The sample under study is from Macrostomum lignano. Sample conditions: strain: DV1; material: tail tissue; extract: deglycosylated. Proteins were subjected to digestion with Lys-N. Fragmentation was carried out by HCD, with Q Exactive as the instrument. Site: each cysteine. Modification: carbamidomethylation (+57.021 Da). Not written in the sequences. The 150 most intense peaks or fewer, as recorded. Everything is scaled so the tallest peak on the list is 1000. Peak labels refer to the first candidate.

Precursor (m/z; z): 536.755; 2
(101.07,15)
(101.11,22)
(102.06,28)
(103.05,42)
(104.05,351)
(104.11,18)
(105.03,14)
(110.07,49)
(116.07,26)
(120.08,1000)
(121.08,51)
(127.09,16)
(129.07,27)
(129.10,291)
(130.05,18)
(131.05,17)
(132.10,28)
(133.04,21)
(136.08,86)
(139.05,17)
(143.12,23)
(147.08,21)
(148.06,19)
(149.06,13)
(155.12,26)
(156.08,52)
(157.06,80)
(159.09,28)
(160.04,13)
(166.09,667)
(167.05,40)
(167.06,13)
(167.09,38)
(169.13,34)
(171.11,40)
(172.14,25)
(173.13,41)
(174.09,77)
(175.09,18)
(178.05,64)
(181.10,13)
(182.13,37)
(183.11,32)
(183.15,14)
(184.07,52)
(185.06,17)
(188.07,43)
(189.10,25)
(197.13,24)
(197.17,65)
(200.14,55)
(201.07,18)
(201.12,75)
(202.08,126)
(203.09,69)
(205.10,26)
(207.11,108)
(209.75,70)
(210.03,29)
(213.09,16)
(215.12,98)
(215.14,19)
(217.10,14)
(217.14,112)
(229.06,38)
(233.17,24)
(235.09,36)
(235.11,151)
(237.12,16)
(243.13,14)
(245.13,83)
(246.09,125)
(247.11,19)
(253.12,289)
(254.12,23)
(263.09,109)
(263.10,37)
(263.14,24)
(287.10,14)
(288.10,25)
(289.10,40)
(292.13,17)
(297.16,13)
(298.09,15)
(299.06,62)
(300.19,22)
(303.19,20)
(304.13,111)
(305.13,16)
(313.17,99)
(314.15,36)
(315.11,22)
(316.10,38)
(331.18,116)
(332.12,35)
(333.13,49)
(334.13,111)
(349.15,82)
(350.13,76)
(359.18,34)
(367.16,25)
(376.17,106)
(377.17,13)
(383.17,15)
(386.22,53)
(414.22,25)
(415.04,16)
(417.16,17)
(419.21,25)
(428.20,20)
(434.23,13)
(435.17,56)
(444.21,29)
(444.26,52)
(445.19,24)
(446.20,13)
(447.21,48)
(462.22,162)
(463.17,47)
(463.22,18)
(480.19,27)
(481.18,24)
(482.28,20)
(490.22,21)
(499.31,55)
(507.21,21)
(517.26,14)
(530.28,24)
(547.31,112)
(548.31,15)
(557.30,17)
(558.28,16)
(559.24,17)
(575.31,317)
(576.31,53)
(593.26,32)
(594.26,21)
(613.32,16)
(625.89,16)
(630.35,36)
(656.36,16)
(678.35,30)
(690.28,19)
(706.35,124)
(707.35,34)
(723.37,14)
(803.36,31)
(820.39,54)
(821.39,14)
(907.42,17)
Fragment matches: 166.09 -> y1 +F, 253.12 -> y2 +S, 367.16 -> y3 +N, 200.14 -> b2 +KA, 331.18 -> b3 +M, 462.22 -> b4 +M, 575.31 -> b5 +I, 706.35 -> b6 +M, 820.39 -> b7 +N, 907.42 -> b8 +S, 235.11 -> y2-H2O, 349.15 -> y3-H2O, 350.13 -> y3-NH3, 480.19 -> y4-H2O, 481.18 -> y4-NH3, 182.13 -> b2-H2O, 183.11 -> b2-NH3, 313.17 -> b3-H2O, 314.15 -> b3-NH3, 444.21 -> b4-H2O, 557.30 -> b5-H2O, 558.28 -> b5-NH3, 803.36 -> b7-NH3, 101.11 -> a1, 172.14 -> a2, 303.19 -> a3, 434.23 -> a4, 547.31 -> a5, 678.35 -> a6, 174.09 -> internal NS-CO, 175.09 -> internal AM-CO, 184.07 -> internal NS-H2O, 202.08 -> internal NS, 203.09 -> internal AM, 217.14 -> internal MI-CO, 235.09 -> internal MM-CO, 245.13 -> internal MI, 246.09 -> internal MN, 263.09 -> internal MM, 315.11 -> internal MNS-H2O, 333.13 -> internal MNS, 334.13 -> internal AMM, 359.18 -> internal IMN, 376.17 -> internal MMI, 447.21 -> internal AMMI, 490.22 -> internal MIMN, 507.21 -> internal MMIM, 104.05 -> immonium M, 120.08 -> immonium F, 121.08 -> immonium F iso1, 167.09 -> y1 iso1, 254.12 -> y2 iso1, 377.17 -> internal MMI iso1, 463.22 -> b4 iso1, 548.31 -> a5 iso1, 576.31 -> b5 iso1, 707.35 -> b6 iso1, 821.39 -> b7 iso1
Best match: KAMMIMNSF (secure, 99%)
Molecular formula: C46H77N11O12S3
Explained intensity: 64%
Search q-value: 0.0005
Observed mass: 1071.495 Da
Termini: one end was not made by the enzyme